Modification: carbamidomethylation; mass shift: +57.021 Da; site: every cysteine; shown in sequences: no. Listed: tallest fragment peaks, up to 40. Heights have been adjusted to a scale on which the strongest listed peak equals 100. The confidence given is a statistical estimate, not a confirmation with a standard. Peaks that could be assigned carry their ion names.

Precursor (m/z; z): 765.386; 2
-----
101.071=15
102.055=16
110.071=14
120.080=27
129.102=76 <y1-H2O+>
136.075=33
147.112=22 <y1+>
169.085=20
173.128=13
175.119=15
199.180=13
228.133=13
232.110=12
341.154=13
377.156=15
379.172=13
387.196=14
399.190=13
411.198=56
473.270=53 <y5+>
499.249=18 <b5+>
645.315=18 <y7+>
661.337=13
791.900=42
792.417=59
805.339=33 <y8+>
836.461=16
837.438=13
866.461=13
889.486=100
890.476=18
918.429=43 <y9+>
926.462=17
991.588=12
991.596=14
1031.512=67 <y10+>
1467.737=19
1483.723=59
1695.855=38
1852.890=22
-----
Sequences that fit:
1) GDINVLLCGDPGTAK	high, 90%
Elemental formula: C64H108N18O23S
Share of listed intensity explained: 30%
Cleavages seen: 6 of 14
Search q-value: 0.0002
Observed mass: 1528.757 Da
Stretches of unproven order: G1-V5, G9-D10, P11-A14

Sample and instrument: Organisms in this study: Homo sapiens and Mus musculus. The sample: method: HCD, Orbitrap MS/MS peak list (MaxQuant). Proteolysis was carried out with trypsin. Fragment m/z values are singly charged equivalents where a charge could be assigned, and as recorded otherwise.